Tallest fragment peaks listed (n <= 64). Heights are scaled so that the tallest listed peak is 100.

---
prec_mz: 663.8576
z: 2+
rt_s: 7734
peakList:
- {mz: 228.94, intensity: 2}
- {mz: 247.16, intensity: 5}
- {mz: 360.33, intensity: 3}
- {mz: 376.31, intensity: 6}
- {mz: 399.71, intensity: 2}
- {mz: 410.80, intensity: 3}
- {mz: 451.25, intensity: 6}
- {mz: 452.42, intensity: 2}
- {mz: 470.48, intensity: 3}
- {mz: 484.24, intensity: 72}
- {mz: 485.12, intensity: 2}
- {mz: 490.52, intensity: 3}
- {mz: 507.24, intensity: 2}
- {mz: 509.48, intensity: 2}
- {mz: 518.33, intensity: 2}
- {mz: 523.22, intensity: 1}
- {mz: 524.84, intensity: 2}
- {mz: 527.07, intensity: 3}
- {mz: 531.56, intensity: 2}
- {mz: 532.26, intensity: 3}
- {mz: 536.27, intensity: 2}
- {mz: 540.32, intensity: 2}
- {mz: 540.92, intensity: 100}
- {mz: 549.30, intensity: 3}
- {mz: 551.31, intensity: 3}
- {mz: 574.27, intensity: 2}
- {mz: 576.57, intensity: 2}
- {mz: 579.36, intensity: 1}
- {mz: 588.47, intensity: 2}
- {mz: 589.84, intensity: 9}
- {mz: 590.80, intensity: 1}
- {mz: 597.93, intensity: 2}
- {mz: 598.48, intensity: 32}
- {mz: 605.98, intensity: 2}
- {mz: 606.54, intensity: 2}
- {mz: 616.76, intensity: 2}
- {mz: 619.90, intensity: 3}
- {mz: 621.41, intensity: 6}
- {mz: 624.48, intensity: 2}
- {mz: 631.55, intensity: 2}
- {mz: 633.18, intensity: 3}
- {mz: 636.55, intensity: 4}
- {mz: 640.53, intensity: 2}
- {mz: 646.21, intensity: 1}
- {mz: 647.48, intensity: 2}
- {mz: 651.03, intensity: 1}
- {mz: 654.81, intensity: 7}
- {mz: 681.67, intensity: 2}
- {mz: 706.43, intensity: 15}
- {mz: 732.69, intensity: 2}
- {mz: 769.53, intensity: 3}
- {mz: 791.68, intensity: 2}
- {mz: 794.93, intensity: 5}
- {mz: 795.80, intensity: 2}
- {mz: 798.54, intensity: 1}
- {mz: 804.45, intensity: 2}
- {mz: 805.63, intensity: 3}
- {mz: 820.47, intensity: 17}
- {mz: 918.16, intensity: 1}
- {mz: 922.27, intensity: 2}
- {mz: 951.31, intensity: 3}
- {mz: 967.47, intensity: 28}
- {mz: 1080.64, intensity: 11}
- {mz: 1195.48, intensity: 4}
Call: [TMTpro]-AC[Carbamidomethyl]GLNFIDL 0.99
Modifications: a TMTpro tag on the N-terminus and carbamidomethylation on C2 | Molecular formula: C53[13C]7H96N12[15N]2O17S | Calculated monoisotopic mass: 1325.6974 Da | Precursor error: +2.4 ppm | Bonds covered: 6 of 8 | Protein match: Synaptic vesicle membrane protein VAT-1 homolog-like (Vat1l, Q80TB8) | Protein's organism: Mus musculus | Neutral mass: 1325.701 Da | Residues whose order the peaks leave open: G3-L4, D8-L9
Labelled peaks:
247.16  y2
360.33  y3
376.31  b1
507.24  y4
536.27  b2
621.41  y5
706.43  b4
820.47  b5
967.47  b6
1080.64  b7

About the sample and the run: Biological source: Mus musculus. Sample details: material: retina; mixed conditions: nine mouse strains at 4, 12 and 18 months, both sexes, plus pooled carrier channel. Cleavage enzyme: trypsin. Precursors were fragmented using CID; instrument: Orbitrap Eclipse. Fragment masses are of low resolution, good to about 0.5 m/z.